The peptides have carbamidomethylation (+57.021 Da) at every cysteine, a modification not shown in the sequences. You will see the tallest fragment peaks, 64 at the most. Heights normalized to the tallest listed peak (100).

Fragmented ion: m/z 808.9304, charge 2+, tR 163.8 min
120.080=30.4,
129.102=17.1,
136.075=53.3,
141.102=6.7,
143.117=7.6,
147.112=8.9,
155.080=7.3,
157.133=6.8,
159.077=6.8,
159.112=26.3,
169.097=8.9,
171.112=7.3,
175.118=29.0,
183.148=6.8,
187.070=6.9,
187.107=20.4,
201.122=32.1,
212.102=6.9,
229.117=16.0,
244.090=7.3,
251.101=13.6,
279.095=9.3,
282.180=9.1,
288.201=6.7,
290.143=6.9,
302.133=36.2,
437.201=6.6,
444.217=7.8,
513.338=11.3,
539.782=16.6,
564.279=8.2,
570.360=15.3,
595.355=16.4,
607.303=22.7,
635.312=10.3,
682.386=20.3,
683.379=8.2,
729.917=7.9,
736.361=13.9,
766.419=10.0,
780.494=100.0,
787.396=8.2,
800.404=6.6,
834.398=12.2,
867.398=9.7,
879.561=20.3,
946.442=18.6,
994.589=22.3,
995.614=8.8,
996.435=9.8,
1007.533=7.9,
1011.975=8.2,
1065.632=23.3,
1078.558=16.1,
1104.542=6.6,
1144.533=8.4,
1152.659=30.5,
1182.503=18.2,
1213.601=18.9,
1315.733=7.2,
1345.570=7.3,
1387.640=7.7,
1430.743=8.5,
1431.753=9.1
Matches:
* SVDYSADVPLGPGIVK (99%)
Modifications: none
Formula: C73H117N17O24
Calculated mass: 1615.8457 Da
Precursor error: +0.3 ppm
Intensity explained: 51%
Specificity: one end was not made by the enzyme
Residues the ladder does not order: S1-V2, P9-L10, P12-V15
Labelled peaks:
120.080=30.4 ?,
129.102=17.1 y1-H2O,
136.075=53.3 imm. Y,
141.102=6.7 ?,
143.117=7.6 int(LG-CO),
147.112=8.9 y1,
155.080=7.3 int(GP),
157.133=6.8 ?,
159.077=6.8 int(SA),
159.112=26.3 a2,
169.097=8.9 b2-H2O,
171.112=7.3 int(LG),
175.118=29.0 ?,
183.148=6.8 ?,
187.070=6.9 int(AD),
187.107=20.4 b2,
201.122=32.1 ?,
212.102=6.9 int(GPG),
229.117=16.0 ?,
244.090=7.3 ?,
251.101=13.6 int(YS),
279.095=9.3 int(DY),
282.180=9.1 ?,
288.201=6.7 ?,
290.143=6.9 ?,
302.133=36.2 b3,
437.201=6.6 ?,
444.217=7.8 ?,
513.338=11.3 y5,
539.782=16.6 ?,
564.279=8.2 ?,
570.360=15.3 y6,
595.355=16.4 ?,
607.303=22.7 ?,
635.312=10.3 ?,
682.386=20.3 ?,
683.379=8.2 ?,
729.917=7.9 ?,
736.361=13.9 ?,
766.419=10.0 ?,
780.494=100.0 y8,
787.396=8.2 ?,
800.404=6.6 precursor-NH3 2+,
834.398=12.2 ?,
867.398=9.7 ?,
879.561=20.3 y9,
946.442=18.6 ?,
994.589=22.3 y10,
995.614=8.8 ?,
996.435=9.8 ?,
1007.533=7.9 ?,
1011.975=8.2 ?,
1065.632=23.3 y11,
1078.558=16.1 ?,
1104.542=6.6 ?,
1144.533=8.4 ?,
1152.659=30.5 y12,
1182.503=18.2 ?,
1213.601=18.9 ?,
1315.733=7.2 y13,
1345.570=7.3 ?,
1387.640=7.7 ?,
1430.743=8.5 y14,
1431.753=9.1 y14 isotope

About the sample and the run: Enzyme used for proteolysis: trypsin. Mass spectrometer Q Exactive, fragmentation HCD.